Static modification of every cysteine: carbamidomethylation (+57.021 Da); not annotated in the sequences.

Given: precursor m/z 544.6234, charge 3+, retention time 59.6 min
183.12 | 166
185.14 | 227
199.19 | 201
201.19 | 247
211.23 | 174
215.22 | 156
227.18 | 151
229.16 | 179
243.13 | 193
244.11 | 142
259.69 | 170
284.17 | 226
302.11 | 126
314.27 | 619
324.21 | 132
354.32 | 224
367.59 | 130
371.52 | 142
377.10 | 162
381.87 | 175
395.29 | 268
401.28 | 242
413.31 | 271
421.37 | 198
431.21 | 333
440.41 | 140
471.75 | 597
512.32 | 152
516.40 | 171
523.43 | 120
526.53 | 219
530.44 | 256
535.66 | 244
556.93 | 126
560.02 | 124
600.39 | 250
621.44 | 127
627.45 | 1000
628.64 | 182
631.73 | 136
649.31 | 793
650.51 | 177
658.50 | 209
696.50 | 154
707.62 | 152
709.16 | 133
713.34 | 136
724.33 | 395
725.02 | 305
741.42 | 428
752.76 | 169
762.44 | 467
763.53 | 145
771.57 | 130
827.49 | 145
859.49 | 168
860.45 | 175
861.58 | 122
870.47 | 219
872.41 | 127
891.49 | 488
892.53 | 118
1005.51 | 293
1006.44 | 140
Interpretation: TRYPMLENPEILR, very high
Formula: C72H118N20O21S; Monoisotopic mass: 1630.8501 Da; Error: -1.1 ppm; Cleavages seen: 8 of 12; Source protein: Cyclin-H (Ccnh, Q61458); Residues: 176-188; Measured neutral mass: 1630.848 Da; Stretches of unproven order: T1-Y3, I11-R13
Matched peaks:
y3	401.28
y3(2+)	201.19
y4	530.44
y5	627.45
y5(2+)	314.27
y6	741.42
y6(2+)	371.52
y7	870.47
b3(2+)	211.23
b4(2+)	259.69
b5	649.31
b6	762.44
b6(2+)	381.87
b7	891.49
b8	1005.51
y4-H2O	512.32
y5 isotope	628.64
b6 isotope	763.53
b7 isotope	892.53
b8 isotope	1006.44

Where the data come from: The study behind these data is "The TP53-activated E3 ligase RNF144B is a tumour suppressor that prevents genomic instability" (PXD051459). Organism: Mus musculus. Sample details: material: oncogene-expressing (E1A, HRas G12V) mouse embryonic fibroblasts; genotype: Rnf144b knockdown (shRNA); medium: DMEM with 10% FBS. The enzyme used for digestion was trypsin. Spectra were recorded on Orbitrap Eclipse using HCD fragmentation. The fragment scans are low resolution (about ±0.5 m/z).